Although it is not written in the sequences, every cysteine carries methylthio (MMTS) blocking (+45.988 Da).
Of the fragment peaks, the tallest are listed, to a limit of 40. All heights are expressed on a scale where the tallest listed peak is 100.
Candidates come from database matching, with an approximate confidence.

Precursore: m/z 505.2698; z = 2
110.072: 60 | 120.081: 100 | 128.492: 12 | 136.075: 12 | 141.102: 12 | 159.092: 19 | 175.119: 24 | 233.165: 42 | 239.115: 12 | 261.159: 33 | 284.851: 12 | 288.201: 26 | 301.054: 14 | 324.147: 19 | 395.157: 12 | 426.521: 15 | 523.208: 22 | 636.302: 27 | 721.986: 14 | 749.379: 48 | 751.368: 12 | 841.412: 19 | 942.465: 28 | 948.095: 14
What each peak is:
175.119 → y1 +R
395.157 → y3 +AC
523.208 → y4 +Q
636.302 → y5 +I
749.379 → y6 +I
261.159 → b2 +LF
233.165 → a2
120.081 → imm F
Match: LFIIQACR (moderate); IFIIQACR (very weak)
I/L variants: identical fragment masses.

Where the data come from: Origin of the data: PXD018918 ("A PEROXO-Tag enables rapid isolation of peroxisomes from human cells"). Taxonomy: Homo sapiens. Sample details: strain: HEK293T; material: whole-cell lysate; extract: none (whole-cell digest); pool: Control-PEROXO and HA-PEROXO cells combined, high pH fractionated. Proteins were digested with trypsin. Spectra from Q Exactive HF-X.